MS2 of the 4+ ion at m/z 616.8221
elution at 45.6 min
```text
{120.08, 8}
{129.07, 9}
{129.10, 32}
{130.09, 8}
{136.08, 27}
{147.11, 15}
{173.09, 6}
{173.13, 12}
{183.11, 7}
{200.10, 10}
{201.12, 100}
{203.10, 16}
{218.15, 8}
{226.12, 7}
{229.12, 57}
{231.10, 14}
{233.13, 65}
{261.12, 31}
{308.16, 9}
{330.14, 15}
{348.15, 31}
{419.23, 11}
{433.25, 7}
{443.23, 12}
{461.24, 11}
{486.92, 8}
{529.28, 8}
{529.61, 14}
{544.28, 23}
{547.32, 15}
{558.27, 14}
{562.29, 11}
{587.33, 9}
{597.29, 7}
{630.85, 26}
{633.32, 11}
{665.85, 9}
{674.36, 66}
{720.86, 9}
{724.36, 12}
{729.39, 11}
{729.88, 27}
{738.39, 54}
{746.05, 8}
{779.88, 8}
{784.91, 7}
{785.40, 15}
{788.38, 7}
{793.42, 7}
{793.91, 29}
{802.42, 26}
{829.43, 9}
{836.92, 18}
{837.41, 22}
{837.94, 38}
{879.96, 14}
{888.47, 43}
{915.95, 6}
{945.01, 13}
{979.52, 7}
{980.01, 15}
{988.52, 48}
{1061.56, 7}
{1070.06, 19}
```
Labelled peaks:
147.11,y1 +K
218.15,y2 +A
419.23,y4 +SN
547.32,y5 +K
183.11,y5³⁺
587.33,y10²⁺
630.85,y11²⁺ +S
674.36,y12²⁺ +S
738.39,y13²⁺ +Q
802.42,y14²⁺ +Q
837.94,y15²⁺ +A
888.47,y16²⁺ +T
945.01,y17²⁺ +L
988.52,y18²⁺ +S
1070.06,y19²⁺ +Y
746.05,y20³⁺ +P
229.12,b2 +VE
129.10,y1-H2O
130.09,y1-NH3
665.85,y12-NH3²⁺
729.39,y13-H2O²⁺
729.88,y13-NH3²⁺
793.42,y14-H2O²⁺
793.91,y14-NH3²⁺
829.43,y15-NH3²⁺
879.96,y16-NH3²⁺
979.52,y18-H2O²⁺
980.01,y18-NH3²⁺
1061.56,y19-NH3²⁺
308.16,b3-H2O
201.12,a2
173.09,TA internal
200.10,AQ internal
233.13,PY-CO internal
261.12,PY internal
330.14,PYS-H2O internal
348.15,PYS internal
461.24,PYSL internal
562.29,PYSLT internal
633.32,PYSLTA internal
136.08,imm Y
Assignment: VEPYSLTAQQSSLIREDKSNAK (0.99)
Monoisotopic mass: 2463.2605 Da
Error: -0.5 ppm
Explained intensity: 78%
Bonds covered: 15 of 21
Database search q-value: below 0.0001
Source protein: E3 ubiquitin-protein ligase UHRF1 (UHRF1, Q96T88)
Species: Homo sapiens
Residues the ladder does not order: V1-E2, L13-D17, S19-N20

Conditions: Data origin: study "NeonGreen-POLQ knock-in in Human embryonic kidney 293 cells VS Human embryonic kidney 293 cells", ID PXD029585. The sample derives from Homo sapiens. Recorded for this sample: strain: HEK-293T; material: nuclear extract; extract: mNeonGreen-Trap immunoprecipitation. Protease used: trypsin. Fragment spectra were generated by HCD and measured on Orbitrap Exploris 480.